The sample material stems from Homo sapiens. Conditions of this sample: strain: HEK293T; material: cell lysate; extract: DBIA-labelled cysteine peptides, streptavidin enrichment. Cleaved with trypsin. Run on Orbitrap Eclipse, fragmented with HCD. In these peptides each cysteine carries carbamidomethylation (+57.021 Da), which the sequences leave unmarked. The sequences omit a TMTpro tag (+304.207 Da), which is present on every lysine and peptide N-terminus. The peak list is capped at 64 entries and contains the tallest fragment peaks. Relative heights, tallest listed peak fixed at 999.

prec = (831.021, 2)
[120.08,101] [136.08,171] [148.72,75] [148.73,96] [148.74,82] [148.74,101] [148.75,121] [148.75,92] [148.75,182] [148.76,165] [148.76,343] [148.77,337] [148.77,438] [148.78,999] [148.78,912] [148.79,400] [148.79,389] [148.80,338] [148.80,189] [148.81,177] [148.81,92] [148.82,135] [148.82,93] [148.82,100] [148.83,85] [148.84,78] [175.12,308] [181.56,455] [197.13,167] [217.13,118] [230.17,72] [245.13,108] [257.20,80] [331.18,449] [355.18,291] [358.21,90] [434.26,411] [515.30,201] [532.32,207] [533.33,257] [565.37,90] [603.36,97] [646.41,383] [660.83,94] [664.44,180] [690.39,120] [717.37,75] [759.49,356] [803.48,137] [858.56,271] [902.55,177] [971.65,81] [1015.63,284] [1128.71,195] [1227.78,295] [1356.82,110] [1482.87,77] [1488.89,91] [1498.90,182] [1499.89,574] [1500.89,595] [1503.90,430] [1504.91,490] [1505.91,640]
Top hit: EVILVLSAPFLR (confidence 99%)
Modifications: only the fixed ones; Chemical formula: C73[13C]7H134N16[15N]2O19; Calculated mass: 1660.0248 Da; Matched intensity: 26%; Bond coverage: 9 of 11; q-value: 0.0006; Protein match: TBC1 domain family member 4 (TBC1D4, O60343); Residues: 81-92; Precursor neutral mass: 1660.027 Da; Residues the ladder does not order: P9-L11
Labelled peaks: 120.08 imm(F) | 175.12 y1 | 358.21 int(PFL) | 434.26 b1 | 515.30 y4-17 | 532.32 y4 | 533.33 b2 | 603.36 y5 | 646.41 b3 | 690.39 y6 | 759.49 b4 | 803.48 y7 | 858.56 b5 | 902.55 y8 | 971.65 b6 | 1015.63 y9 | 1128.71 y10 | 1227.78 y11